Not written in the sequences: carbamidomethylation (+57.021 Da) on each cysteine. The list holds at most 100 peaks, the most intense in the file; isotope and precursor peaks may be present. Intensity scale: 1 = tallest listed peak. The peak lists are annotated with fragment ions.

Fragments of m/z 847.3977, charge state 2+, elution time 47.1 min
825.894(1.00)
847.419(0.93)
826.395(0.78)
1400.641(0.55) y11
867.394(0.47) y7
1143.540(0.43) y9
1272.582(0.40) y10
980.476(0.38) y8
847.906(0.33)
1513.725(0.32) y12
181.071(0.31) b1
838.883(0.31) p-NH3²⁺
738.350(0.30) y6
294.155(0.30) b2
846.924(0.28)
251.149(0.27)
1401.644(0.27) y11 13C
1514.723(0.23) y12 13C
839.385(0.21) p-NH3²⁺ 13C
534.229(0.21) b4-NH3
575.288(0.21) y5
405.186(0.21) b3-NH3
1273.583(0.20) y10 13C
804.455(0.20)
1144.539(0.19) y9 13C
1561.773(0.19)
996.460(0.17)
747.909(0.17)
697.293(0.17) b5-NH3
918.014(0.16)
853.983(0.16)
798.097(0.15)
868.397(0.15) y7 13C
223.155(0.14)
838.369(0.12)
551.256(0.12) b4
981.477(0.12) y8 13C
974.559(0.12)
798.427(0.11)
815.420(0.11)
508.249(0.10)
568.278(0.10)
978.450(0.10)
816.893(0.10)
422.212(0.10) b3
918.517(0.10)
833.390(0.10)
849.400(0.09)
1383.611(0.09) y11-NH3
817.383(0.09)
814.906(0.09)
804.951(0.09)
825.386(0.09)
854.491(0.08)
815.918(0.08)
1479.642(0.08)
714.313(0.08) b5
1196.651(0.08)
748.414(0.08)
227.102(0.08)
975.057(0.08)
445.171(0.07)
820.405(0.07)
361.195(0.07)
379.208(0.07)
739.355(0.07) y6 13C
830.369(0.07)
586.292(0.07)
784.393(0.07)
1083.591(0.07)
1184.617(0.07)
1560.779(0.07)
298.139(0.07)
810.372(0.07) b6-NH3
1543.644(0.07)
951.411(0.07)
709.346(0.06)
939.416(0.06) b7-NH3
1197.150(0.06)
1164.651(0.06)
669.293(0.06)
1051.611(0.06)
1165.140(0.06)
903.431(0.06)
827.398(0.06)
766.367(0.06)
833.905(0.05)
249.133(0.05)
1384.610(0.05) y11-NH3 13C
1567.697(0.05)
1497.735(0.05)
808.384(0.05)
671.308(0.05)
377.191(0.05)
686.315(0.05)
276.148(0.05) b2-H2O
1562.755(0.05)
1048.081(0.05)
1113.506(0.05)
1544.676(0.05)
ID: [Carbamyl]-HLQEYIEYGQQSR
Reliability: confident, 99%
Molecular formula: C73H108N22O25
Calculated mass: 1692.7856 Da
Precursor mass error: -2.8 ppm
Share of listed intensity explained: 42%
Protein: CCR4-NOT transcription complex subunit 1 (CNOT1, A5YKK6)
Location: 987-999
Order not shown by the fragments: G9-R13

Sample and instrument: The biological material was derived from Homo sapiens. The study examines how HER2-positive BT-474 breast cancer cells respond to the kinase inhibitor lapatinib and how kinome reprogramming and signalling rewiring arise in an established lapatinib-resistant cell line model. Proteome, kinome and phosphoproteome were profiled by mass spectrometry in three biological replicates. Sample conditions: strain: BT-474; material: cultured breast cancer cells; extract: full proteome, hydrophilic strong anion exchange fractionation; fraction: 18. Fragmentation | HCD.